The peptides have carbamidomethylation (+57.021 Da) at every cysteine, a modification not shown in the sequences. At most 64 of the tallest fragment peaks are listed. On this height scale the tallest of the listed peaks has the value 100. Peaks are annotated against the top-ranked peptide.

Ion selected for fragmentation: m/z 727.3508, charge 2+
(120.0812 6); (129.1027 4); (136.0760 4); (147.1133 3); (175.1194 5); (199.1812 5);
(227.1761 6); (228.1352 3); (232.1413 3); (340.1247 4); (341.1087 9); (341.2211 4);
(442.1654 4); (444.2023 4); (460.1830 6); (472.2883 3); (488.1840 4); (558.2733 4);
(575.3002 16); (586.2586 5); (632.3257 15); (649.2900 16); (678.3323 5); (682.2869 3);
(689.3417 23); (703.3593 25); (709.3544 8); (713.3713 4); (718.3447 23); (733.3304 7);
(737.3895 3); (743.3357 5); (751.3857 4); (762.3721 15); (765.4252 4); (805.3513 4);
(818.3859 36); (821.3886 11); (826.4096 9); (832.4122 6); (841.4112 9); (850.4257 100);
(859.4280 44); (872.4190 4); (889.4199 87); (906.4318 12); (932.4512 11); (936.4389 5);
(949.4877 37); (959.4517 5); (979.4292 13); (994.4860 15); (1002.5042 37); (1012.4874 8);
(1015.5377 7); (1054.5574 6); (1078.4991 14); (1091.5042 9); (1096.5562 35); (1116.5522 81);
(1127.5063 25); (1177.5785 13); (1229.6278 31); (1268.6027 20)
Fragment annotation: 850.4257 (y7) | 949.4877 (y8) | 1096.5562 (y9) | 703.3593 (y6) | 718.3447 (p-H2O(2+)) | 1268.6027 (y11) | 632.3257 (y5) | 932.4512 (y8-NH3) | 341.1087 (b4-NH3) | 733.3304 (b7-H2O) | 832.4122 (y7-H2O) | 120.0812 (Imm-F) | 586.2586 (b6-H2O) | 175.1194 (y1) | 340.1247 (b4-H2O) | 805.3513 (b8-NH3) | 488.1840 (b5-NH3) | 472.2883 (y4)
Peptide call: QGGDFVFACLSPR, probability 99%
Mods: only the fixed ones
Elemental formula: C64H96N18O19S
Organism: Toxoplasma gondii
Precursor neutral mass: 1452.687 Da
Residues the ladder does not order: Q1-G2, G3-D4, L10-P12

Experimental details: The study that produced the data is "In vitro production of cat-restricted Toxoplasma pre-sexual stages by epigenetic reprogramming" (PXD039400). Species listed for the study: Homo sapiens and Toxoplasma gondii RH. Experimental condition: strain: RH AP2XII-1 mAID / AP2XI-2 mAID; material: infected human foreskin fibroblast cells; genotype: AP2XII-1 and AP2XI-2 conditional double knockdown (auxin-inducible degron); treatment: indole-3-acetic acid (AP2 depletion); time: 48 h; medium: DMEM with 10% fetal bovine serum. The digestion used trypsin. Instrument of acquisition: Q Exactive HF.